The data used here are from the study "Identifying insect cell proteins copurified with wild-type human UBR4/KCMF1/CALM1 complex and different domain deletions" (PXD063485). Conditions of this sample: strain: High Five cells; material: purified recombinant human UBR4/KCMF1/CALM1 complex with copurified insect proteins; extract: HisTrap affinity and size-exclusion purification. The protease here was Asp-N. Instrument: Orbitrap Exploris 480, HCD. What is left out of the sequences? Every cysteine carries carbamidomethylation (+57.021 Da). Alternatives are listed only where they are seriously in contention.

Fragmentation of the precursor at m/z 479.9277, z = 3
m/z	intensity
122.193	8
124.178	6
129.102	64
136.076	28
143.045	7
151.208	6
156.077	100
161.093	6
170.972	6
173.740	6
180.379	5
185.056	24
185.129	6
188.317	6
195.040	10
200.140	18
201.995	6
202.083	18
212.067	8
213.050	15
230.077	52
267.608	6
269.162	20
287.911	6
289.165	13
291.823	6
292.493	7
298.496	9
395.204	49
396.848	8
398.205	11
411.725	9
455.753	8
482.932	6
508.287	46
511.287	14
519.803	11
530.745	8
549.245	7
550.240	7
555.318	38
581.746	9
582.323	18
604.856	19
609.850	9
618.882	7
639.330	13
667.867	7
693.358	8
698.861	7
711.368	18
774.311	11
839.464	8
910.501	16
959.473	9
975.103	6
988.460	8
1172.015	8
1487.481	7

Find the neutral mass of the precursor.
1436.761 Da; that is (m/z − 1.00728) times 3.

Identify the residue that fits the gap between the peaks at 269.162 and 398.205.
The residue matching the gap of 129.043 is glutamate (E), residue mass 129.043.

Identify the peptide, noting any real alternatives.
DNVAKAKEALELH (prob. 99%)

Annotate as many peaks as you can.
156.077 y1; 185.129 int. AL; 200.140 int. AK; 202.083 a2; 212.067 b2-H2O; 213.050 b2-NH3; 230.077 b2; 269.162 y2; 398.205 y3; 411.725 y7-NH3^2; 455.753 y8^2; 511.287 y4; 519.803 y9^2; 555.318 y10^2; 582.323 y5; 604.856 y11^2; 693.358 y6-H2O; 711.368 y6; 839.464 y7; 910.501 y8